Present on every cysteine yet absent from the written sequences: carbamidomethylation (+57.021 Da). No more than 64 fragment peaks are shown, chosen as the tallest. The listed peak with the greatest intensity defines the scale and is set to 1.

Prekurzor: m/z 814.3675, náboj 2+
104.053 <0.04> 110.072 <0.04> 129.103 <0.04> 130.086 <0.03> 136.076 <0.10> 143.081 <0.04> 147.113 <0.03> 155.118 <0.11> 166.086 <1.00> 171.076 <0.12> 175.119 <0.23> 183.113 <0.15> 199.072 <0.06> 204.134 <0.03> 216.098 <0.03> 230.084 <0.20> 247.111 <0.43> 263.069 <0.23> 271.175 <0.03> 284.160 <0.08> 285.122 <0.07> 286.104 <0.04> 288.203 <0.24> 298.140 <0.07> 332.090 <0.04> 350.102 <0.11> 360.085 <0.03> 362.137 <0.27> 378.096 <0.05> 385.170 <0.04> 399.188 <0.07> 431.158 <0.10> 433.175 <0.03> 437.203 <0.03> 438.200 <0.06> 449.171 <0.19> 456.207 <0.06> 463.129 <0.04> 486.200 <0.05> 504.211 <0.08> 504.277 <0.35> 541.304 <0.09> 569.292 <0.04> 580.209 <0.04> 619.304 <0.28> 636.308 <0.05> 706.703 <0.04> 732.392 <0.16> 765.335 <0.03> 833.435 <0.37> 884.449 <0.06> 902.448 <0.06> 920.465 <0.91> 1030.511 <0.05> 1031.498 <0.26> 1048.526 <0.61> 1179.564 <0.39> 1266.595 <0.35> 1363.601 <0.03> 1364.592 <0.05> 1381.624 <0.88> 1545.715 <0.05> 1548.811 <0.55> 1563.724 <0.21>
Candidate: VM[+15.9949]DSMQSTLDSEIR (0.99)
Modified residues: oxidation on M2; Elemental formula: C64H110N18O27S2; Calculated monoisotopic mass: 1626.7229 Da; Backbone bonds with an ion: 11 of 13; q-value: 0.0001; Measured neutral mass: 1626.720 Da; Order taken from the database: V1-M2, S11-E12
Marked peaks: 104.053 (Imm-M); 175.119 (y1); 183.113 (b2-64); 216.098 (internal QS); 247.111 (b2); 263.069 (internal M[+15.9949]D); 271.175 (y2-17); 288.203 (y2); 298.140 (b3-64); 332.090 (internal M[+15.9949]DS-18); 350.102 (internal M[+15.9949]DS); 362.137 (b3); 385.170 (b4-64); 431.158 (b4-18); 449.171 (b4); 504.277 (y4); 580.209 (b5); 619.304 (y5); 732.392 (y6); 833.435 (y7); 902.448 (y8-18); 920.465 (y8); 1030.511 (y9-18); 1031.498 (y9-17); 1048.526 (y9); 1179.564 (y10); 1266.595 (y11); 1363.601 (y12-18); 1364.592 (y12-17); 1381.624 (y12)

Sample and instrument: Sample origin: Danio rerio. Recorded for this sample: material: larval heads. Proteins were proteolysed with trypsin. For these measurements the instrument was Q Exactive. Processing: isotope clusters collapsed and converted to charge 1; other peaks left as measured.